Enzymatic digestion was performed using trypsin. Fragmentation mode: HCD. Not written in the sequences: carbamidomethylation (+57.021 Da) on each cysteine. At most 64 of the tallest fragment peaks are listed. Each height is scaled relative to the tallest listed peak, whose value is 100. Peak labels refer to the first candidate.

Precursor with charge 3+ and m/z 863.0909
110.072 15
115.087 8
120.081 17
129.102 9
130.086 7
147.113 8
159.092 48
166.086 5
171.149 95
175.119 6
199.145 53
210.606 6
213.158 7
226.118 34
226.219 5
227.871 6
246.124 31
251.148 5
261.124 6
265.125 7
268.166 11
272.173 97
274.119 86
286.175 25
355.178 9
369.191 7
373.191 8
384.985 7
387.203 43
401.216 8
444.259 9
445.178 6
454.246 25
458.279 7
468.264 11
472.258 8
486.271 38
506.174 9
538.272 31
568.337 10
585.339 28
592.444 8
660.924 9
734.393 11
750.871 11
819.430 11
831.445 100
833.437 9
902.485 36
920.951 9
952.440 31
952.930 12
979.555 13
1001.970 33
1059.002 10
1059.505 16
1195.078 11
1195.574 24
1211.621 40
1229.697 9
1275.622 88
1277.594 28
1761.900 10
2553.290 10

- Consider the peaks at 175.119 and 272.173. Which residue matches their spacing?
  The distance between the peaks is 97.054, which fits the residue mass of proline (P), 97.053.

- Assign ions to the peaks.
  175.119 -> y1 | 272.173 -> y2 | 401.216 -> y3 | 538.272 -> y4 | 734.393 -> y6 | 831.445 -> y7 | 902.485 -> y8 | 1275.622 -> y11 | 750.871 -> y13++ | 952.440 -> y17++ | 1001.970 -> y18++ | 1195.078 -> y21++ | 199.145 -> b2 | 286.175 -> b3 | 472.258 -> b4 | 585.339 -> b5 | 261.124 -> y4-NH3++ | 1211.621 -> y11-CH4SO | 268.166 -> b3-H2O | 454.246 -> b4-H2O | 171.149 -> a2 | 444.259 -> a4 | 226.118 -> int(PQ) | 246.124 -> int(SW-CO) | 274.119 -> int(SW) | 369.191 -> int(SWL-H2O) | 387.203 -> int(SWL) | 445.178 -> int(PEM(+15.99)A) | 486.271 -> int(VSWL) | 110.072 -> immonium H | 159.092 -> immonium W | 1195.574 -> y21++ 13C

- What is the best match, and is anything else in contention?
  VVSWLVSSDNPQPEM(+15.99)APPVHEPR
Probability correct: 99%

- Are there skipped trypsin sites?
  No, none.